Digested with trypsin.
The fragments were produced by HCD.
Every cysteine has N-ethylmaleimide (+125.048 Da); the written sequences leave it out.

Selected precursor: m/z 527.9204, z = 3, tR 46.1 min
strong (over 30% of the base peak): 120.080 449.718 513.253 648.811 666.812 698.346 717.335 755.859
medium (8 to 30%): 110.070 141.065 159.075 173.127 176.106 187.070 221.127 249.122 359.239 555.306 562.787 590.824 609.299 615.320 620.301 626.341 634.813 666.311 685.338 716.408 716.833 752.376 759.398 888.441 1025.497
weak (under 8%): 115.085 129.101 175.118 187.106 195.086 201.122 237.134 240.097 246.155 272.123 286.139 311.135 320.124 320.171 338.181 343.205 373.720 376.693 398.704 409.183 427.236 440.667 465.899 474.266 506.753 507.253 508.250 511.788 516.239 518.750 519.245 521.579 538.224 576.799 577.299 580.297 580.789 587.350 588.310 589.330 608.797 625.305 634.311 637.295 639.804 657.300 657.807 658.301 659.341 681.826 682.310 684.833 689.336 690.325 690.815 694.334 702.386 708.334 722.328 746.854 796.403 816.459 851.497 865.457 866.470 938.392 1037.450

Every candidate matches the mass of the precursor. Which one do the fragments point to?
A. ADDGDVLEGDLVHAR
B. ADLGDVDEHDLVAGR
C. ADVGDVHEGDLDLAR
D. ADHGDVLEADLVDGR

C, peptide ADVGDVHEGDLDLAR. b and y ions that find a matching peak: 5 for A, 4 for B, 16 for C and 5 for D.

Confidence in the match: firm
Peak labels: y12^2+ (648.81), y13^2+ (698.35), y14^2+ (755.86), y9^2+ (513.25), y8 (888.44), y10^2+ (562.79), y7 (759.40), b2 (187.07), a2 (159.08), immonium H (110.07), y9 (1025.50), y11^2+ (620.30), y3 (359.24), y1 (175.12), y5 (587.35), y4 (474.27), y2 (246.16), y14-18^2+ (746.85), int GDVH (409.18), y12-18^2+ (639.80), int DVG (272.12), y13^3+ (465.90), y13-18^2+ (689.34), int VH (237.13), b3 (286.14)